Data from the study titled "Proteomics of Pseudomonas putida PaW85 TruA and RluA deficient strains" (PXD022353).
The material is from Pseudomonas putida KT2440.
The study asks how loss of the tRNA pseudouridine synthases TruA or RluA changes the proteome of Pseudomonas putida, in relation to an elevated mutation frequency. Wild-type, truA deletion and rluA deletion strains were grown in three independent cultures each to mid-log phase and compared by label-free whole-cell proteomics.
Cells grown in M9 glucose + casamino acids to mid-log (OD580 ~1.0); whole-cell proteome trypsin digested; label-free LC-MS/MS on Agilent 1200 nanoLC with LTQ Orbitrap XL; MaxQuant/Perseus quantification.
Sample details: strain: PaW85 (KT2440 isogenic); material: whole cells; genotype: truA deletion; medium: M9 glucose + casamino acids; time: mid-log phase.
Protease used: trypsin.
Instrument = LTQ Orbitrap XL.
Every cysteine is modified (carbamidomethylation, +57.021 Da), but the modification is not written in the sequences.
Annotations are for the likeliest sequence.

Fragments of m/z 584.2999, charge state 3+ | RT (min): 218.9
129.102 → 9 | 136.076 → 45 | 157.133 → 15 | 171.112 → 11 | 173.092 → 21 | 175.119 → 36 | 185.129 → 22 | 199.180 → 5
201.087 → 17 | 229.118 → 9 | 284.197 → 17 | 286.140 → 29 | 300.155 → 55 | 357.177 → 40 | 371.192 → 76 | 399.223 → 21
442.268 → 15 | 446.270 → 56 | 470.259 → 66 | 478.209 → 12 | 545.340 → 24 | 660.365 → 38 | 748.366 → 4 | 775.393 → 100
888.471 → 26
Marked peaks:
157.133	int AL-CO
171.112	int AV
173.092	a2
175.119	y1
185.129	int AL
201.087	b2
229.118	int ID
446.270	y4
545.340	y5
660.365	y6
775.393	y7
888.471	y8
Top hit: AEEFTTALIDDVTAVR
Posterior probability: 0.90
Modifications: none
Chemical formula: C76H123N19O28
Calculated mass: 1749.8785 Da
Error: -0.4 ppm
Bonds covered: 7 of 15
Taxon: Pseudomonas putida